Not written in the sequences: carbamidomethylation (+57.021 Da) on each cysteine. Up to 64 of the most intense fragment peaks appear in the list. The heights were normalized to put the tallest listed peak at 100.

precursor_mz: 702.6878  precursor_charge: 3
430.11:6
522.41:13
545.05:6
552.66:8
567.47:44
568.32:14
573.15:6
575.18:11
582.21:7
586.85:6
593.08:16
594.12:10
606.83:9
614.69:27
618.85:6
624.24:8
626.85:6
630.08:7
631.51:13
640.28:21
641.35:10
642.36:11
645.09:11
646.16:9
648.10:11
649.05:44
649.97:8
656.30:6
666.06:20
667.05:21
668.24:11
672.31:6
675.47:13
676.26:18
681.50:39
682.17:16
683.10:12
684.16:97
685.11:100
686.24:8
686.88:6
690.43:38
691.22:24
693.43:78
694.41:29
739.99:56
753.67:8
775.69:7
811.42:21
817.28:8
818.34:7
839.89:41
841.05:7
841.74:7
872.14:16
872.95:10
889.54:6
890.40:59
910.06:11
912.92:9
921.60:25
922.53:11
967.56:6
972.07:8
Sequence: YTVNNVKDLELLMM[Oxidation]HNR (confidence 60%); alternatively YTVNNVKDLELLM[Oxidation]MHNR (confidence 25%)
These differ only in where the modification sits.
From protein: Uncharacterized protein (CHLRE_06g289550v5, A8J2G4); Taxon: Chlamydomonas reinhardtii; Precursor neutral mass: 2105.042 Da
Identified fragments, taking the likeliest candidate: {"921.60": "y(15)^2", "872.14": "y(14)^2", "972.07": "y(16)^2", "817.28": "y(6)", "586.85": "y(9)^2", "573.15": "y(4)"}

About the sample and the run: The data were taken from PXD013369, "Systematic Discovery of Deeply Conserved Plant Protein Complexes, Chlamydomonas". The sample was obtained from Chlamydomonas reinhardtii. The sample: run type: fraction series; strain: UTEX 2337 (cell wall-less); material: whole cells; extract: nuclear extract (CelLytic PN kit); method: size exclusion fractionation (BioSep-SEC-s4000), Orbitrap Fusion; fraction: 14. The digest was prepared with trypsin. Fragment tolerance: 0.5 m/z.